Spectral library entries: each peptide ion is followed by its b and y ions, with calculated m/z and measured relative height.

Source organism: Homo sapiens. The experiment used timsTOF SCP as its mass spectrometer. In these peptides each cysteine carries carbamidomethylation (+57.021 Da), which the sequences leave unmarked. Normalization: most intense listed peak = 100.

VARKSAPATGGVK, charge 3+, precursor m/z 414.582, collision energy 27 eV
315.184;82.4 [y7++] / 355.719;50.8 [b7++] / 391.238;75.1 [b8++] / 441.761;49.7 [b9++]
470.272;100.0 [b10++] / 498.783;71.0 [b11++] / 532.309;43.0 [y6] / 542.341;61.7 [b5]
548.317;66.3 [b12++] / 613.378;56.0 [b6] / 629.362;48.2 [y7] / 781.468;28.0 [b8]
996.559;27.5 [b11]

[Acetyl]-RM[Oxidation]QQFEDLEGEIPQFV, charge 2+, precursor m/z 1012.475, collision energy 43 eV
265.155;40.2 [y2] / 490.266;100.0 [y4] / 603.350;21.0 [y5] / 1421.600;23.2 [b11]
1534.684;25.0 [b12]

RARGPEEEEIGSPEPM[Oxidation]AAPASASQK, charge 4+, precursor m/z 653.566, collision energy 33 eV
344.685;85.5 [y7++] / 489.240;77.4 [y10++] / 537.766;87.1 [y11++] / 612.802;7.3 [b11++]
656.318;99.2 [b12++] / 688.362;54.1 [y7] / 759.400;46.0 [y8] / 769.366;100.0 [b14++]
830.437;29.0 [y9] / 1074.525;47.6 [y11]

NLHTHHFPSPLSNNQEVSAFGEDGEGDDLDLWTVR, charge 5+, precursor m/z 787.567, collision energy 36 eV
274.187;46.9 [y2] / 337.703;46.5 [y5++] / 365.193;21.3 [b3] / 370.683;32.9 [b6++]
375.235;42.6 [y3] / 444.217;43.4 [b7++] / 451.758;51.6 [y7++] / 536.260;44.6 [b9++]
561.314;100.0 [y4] / 584.786;36.8 [b10++] / 603.300;18.6 [b5] / 641.328;33.3 [b11++]
674.398;51.2 [y5] / 684.844;32.9 [b12++] / 688.328;22.9 [y12++] / 740.359;24.8 [b6]
741.865;80.6 [b13++] / 745.842;16.7 [y13++] / 789.425;19.4 [y6] / 798.887;32.6 [b14++]
838.874;46.9 [y15++] / 862.916;36.4 [b15++] / 887.427;23.3 [b7] / 902.509;41.1 [y7]
912.408;49.6 [y16++] / 927.438;69.4 [b16++] / 976.972;40.3 [b17++] / 984.480;25.6 [b8]
1017.536;24.0 [y8] / 1056.006;27.9 [b19++] / 1071.512;20.9 [b9] / 1129.541;32.6 [b20++]
1132.563;23.6 [y9] / 1158.051;22.5 [b21++] / 1189.585;37.2 [y10] / 1318.627;3.5 [y11]
1375.649;15.5 [y12] / 1676.740;8.1 [y15]

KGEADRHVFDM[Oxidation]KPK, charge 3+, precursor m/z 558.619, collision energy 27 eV
447.233;43.6 [b8++] / 501.230;29.3 [b5] / 578.281;100.0 [b10++] / 680.346;30.7 [y11++]
764.372;30.3 [b13++] / 773.378;51.9 [y13++] / 781.391;14.2 [y6] / 880.460;50.0 [y7]

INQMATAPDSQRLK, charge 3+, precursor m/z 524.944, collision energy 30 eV
228.134;28.7 [b2] / 316.198;52.7 [y5++] / 356.193;29.1 [b3] / 373.711;9.3 [y6++]
416.298;26.0 [y3] / 422.238;93.4 [y7++] / 457.756;93.0 [y8++] / 508.280;42.6 [y9++]
543.799;62.4 [y10++] / 544.357;32.6 [y4] / 609.319;100.0 [y11++] / 631.389;44.6 [y5]
657.317;40.7 [b12++] / 659.318;29.1 [b6] / 673.348;55.8 [y12++] / 730.355;72.9 [b7]
730.370;43.8 [y13++] / 746.416;16.3 [y6] / 827.408;19.0 [b8] / 843.468;53.9 [y7]
914.505;9.3 [y8] / 1015.553;44.6 [y9] / 1086.590;32.6 [y10] / 1217.631;20.2 [y11]

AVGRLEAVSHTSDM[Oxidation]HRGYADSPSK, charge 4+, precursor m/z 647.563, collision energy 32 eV
331.198;100.0 [y3] / 384.235;52.7 [b4] / 398.737;64.4 [b8++] / 418.230;54.1 [y4]
510.783;69.2 [b10++] / 561.307;70.6 [b11++] / 604.294;47.3 [y6] / 626.362;6.2 [b6]
632.791;84.2 [y11++] / 662.336;45.2 [b13++] / 690.304;78.1 [y12++] / 697.399;63.7 [b7]
733.820;56.2 [y13++] / 735.854;68.5 [b14++] / 784.344;12.3 [y14++] / 796.468;42.5 [b8]
824.378;13.0 [y8] / 852.873;70.6 [y15++] / 883.500;40.4 [b9]

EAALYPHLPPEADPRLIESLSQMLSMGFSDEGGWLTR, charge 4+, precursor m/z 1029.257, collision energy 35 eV
276.167;48.3 [y2] / 389.251;100.0 [y3] / 548.271;46.7 [b5] / 575.330;37.2 [y4]
584.275;78.3 [y10++] / 632.352;51.1 [y5] / 689.373;26.7 [y6] / 778.364;52.2 [y14++]
818.416;63.3 [y7] / 933.442;24.4 [y8] / 1020.474;37.2 [y9] / 1167.543;20.0 [y10]
1224.564;43.3 [y11] / 1280.149;36.1 [b23++] / 1355.605;23.3 [y12]

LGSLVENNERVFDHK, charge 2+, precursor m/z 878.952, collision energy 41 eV
284.172;72.1 [y2] / 399.199;62.3 [y3] / 470.297;84.4 [b5] / 546.267;86.9 [y4]
599.340;100.0 [b6] / 645.336;17.2 [y5] / 801.437;54.9 [y6] / 1473.733;58.2 [b13]

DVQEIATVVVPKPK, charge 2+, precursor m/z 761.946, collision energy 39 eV
244.166;49.7 [y2] / 343.161;46.6 [b3] / 372.261;42.1 [y3] / 469.313;87.3 [y4]
472.204;100.0 [b4] / 568.382;37.6 [y5] / 585.288;29.7 [b5] / 656.325;24.1 [b6]
667.450;35.9 [y6] / 757.373;23.4 [b7] / 766.519;31.7 [y7] / 856.441;19.0 [b8]
867.566;21.4 [y8] / 938.603;45.2 [y9] / 955.509;20.0 [b9] / 1051.687;21.7 [y10]
1180.730;10.3 [y11]

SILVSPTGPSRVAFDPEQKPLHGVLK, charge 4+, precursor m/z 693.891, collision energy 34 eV
201.123;23.8 [b2] / 260.197;13.4 [y2] / 314.207;54.2 [b3] / 359.265;12.8 [y3]
382.245;27.8 [y7++] / 413.276;28.5 [b4] / 416.287;32.1 [y4] / 446.292;21.7 [y8++]
500.308;13.4 [b5] / 510.322;18.2 [y9++] / 553.346;15.6 [y5] / 574.843;23.4 [y10++]
623.369;100.0 [y11++] / 680.883;13.9 [y12++] / 698.408;6.2 [b7] / 754.417;19.1 [y13++]
755.430;13.4 [b8] / 763.482;38.4 [y7] / 789.936;1.7 [y14++] / 852.483;17.2 [b9]
891.577;6.9 [y8] / 1009.563;17.0 [y18++] / 1019.636;6.6 [y9] / 1038.073;12.8 [y19++]
1137.124;11.5 [y21++] / 1148.679;10.9 [y10] / 1180.640;19.3 [y22++] / 1245.731;10.1 [y11]

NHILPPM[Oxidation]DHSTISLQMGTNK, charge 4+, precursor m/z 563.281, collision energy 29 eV
365.193;77.8 [b3] / 419.225;44.4 [y4] / 439.724;79.9 [y8++] / 478.277;57.6 [b4]
550.265;59.0 [y5] / 678.324;46.5 [y6] / 686.838;100.0 [b12++] / 730.354;58.3 [b13++]
819.418;65.3 [b7] / 934.445;6.2 [b8]

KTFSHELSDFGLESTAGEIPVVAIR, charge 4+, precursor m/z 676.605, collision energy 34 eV
327.719;53.6 [y6++] / 359.240;35.6 [y3] / 384.261;45.1 [y7++] / 458.309;43.7 [y4]
464.250;18.3 [b4] / 523.251;29.2 [b9++] / 557.377;62.0 [y5] / 596.785;40.3 [b10++]
601.309;29.8 [b5] / 625.296;45.1 [b11++] / 654.430;100.0 [y6] / 681.838;30.9 [b12++]
730.352;21.7 [b6] / 746.359;32.5 [b13++] / 767.514;22.4 [y7] / 789.875;51.5 [b14++]
840.399;32.9 [b15++] / 843.436;32.2 [b7] / 875.918;33.2 [b16++] / 896.556;30.5 [y8]
904.429;15.6 [b17++] / 953.578;31.9 [y9] / 968.950;33.2 [b18++] / 1024.615;23.7 [y10]
1045.495;24.4 [b9] / 1125.663;13.9 [y11] / 1491.711;13.2 [b13]

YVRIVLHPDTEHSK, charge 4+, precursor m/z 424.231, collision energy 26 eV
371.204;83.8 [y3] / 407.190;75.7 [y7++] / 419.240;65.4 [b3] / 441.271;100.0 [b7++]
500.246;41.9 [y4] / 532.324;15.4 [b4] / 601.294;19.1 [y5] / 631.393;52.2 [b5]
716.321;61.0 [y6] / 744.477;45.6 [b6] / 813.374;47.8 [y7] / 881.536;33.1 [b7]